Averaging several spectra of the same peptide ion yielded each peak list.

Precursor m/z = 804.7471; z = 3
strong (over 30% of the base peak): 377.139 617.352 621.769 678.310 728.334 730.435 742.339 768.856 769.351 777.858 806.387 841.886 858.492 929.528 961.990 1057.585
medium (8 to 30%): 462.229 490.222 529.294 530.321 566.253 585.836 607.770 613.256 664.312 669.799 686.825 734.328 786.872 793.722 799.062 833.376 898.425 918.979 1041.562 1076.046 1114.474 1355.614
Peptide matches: {"FNDLSTNHNAQLQAQISALQAK": "confident, 99%"}
Mods: none
Formula: C103H166N32O35
Calculated monoisotopic mass: 2411.2193 Da
Share of listed intensity explained: 77%
Bonds covered: 11 of 21
Stretches of unproven order: F1-N2, S5-A10, A18-K22
Peak annotations:
617.352: y6
929.528: y9
730.435: y7
858.492: y8
742.339: b13^2+
621.769: b11^2+
777.858: b14^2+
1057.585: y10
841.886: b15^2+
961.990: y18^2+
769.351: b14-H2O^2+ isotope
377.139: b3
768.856: b14-H2O^2+
799.062: p-NH3^3+
1076.046: y20^2+
530.321: y5
898.425: b16^2+
669.799: b12-NH3^2+
490.222: b4
613.256: b11-NH3^2+
585.836: y11^2+
1355.614: b12
529.294: y10^2+
1114.474: b10
833.376: b15-NH3^2+
462.229: a4

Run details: The biological source of the sample is Zea mays. Fragmentation mode: CID.